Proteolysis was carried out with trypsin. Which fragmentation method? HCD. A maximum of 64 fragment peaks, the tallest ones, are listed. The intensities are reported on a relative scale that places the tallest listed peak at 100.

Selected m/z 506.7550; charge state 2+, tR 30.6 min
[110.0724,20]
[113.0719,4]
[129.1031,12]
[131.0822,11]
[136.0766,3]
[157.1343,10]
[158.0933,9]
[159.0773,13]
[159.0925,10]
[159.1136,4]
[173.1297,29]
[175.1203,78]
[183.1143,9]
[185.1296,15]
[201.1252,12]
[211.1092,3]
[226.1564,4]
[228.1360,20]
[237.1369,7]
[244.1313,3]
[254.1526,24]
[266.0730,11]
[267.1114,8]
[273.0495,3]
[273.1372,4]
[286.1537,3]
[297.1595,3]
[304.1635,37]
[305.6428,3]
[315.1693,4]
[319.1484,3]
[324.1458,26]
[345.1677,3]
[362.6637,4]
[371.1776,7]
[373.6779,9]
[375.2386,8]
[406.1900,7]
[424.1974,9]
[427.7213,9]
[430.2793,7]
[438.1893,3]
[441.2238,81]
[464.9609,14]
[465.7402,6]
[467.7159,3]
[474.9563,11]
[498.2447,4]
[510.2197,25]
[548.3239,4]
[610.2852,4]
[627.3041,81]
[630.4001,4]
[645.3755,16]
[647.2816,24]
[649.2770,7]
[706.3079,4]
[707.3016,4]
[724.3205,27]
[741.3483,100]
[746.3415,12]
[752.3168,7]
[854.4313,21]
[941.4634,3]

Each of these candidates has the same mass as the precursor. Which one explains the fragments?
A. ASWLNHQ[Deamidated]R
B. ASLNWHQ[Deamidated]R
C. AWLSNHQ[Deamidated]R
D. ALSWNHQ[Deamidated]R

B, i.e. ASLNWHQ[Deamidated]R. Matched b and y ions stand at 7 for A, 10 for B, 4 for C and 7 for D.

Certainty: 0.99
Marked peaks:
| m/z | ion |
|---|---|
| 741.35 | y5+ |
| 627.30 | y4+ |
| 441.22 | y3+ |
| 175.12 | y1+ |
| 304.16 | y2+ |
| 173.13 | int. SL-CO |
| 724.32 | y5-NH3+ |
| 324.15 | int. WH |
| 254.15 | b3-H2O+ |
| 854.43 | y6+ |
| 110.07 | imm H |
| 228.14 | int. LN |
| 159.08 | b2+ |
| 201.13 | int. SL |
| 131.08 | a2+ |
| 159.09 | imm W |
| 158.09 | y1-NH3+ |
| 427.72 | y6++ |
| 183.11 | int. SL-H2O |
| 424.20 | y3-NH3+ |
| 267.11 | int. HQ[Deamidated] |
| 371.18 | y5++ |
| 315.17 | int. SLN |
| 498.24 | precursor-NH3++ |
| 362.66 | y5-NH3++ |
| 286.15 | y2-H2O+ |
| 941.46 | y7+ |
| 438.19 | int. NWH |
| 305.64 | y4-NH3++ |
| 297.16 | int. SLN-H2O |